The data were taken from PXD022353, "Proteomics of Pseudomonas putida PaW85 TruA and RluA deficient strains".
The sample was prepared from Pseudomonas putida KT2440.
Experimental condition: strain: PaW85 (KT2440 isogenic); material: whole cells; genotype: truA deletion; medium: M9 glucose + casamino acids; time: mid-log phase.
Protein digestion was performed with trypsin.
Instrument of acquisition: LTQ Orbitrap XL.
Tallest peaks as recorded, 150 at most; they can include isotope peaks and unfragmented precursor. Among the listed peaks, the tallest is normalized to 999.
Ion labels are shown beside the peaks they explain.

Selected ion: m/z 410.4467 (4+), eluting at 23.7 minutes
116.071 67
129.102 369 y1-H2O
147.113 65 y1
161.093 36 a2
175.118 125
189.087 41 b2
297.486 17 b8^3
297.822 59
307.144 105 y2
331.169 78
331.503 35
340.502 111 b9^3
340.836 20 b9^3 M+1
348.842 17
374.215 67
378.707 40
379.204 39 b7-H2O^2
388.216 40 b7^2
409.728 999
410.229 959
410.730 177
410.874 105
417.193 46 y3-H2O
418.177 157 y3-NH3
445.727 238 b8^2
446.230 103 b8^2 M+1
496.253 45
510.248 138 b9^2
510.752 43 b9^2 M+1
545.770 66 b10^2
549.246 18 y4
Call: STKLHAHDEANQC(cam)K
Match confidence: high, 99%
Chemical formula: C66H107N23O24S | Precursor error: -0.2 ppm | Intensity explained: 37% | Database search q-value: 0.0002 | Organism: Pseudomonas putida | Precursor neutral mass: 1637.758 Da | Order taken from the database: S1-T2, K3-H7, N11-Q12